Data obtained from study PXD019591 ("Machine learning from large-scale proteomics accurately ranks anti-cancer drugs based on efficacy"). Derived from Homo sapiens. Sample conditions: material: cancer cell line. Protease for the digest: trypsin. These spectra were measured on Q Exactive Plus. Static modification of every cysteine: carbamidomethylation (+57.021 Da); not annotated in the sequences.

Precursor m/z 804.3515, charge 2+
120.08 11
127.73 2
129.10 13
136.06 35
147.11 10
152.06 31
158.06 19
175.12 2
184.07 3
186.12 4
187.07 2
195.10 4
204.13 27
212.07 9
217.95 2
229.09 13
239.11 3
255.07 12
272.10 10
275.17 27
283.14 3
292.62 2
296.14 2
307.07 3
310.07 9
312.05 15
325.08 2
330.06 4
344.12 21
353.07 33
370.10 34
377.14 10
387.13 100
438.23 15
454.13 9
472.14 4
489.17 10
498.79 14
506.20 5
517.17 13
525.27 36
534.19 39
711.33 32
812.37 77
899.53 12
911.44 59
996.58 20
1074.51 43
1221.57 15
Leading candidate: [Carbamyl]-NNDFYVTGESYAGK, 0.80
Ion assignments: 120.08 (F immonium) | 129.10 (y1-H2O) | 147.11 (y1) | 158.06 (b1) | 186.12 (y2-H2O) | 187.07 (int GE) | 204.13 (y2) | 255.07 (b2-NH3) | 272.10 (b2) | 275.17 (y3) | 370.10 (b3-NH3) | 377.14 (int NDF) | 387.13 (b3) | 438.23 (y4) | 506.20 (a4) | 517.17 (b4-NH3) | 525.27 (y5) | 534.19 (b4) | 711.33 (y7) | 812.37 (y8) | 911.44 (y9) | 1074.51 (y10) | 1221.57 (y11)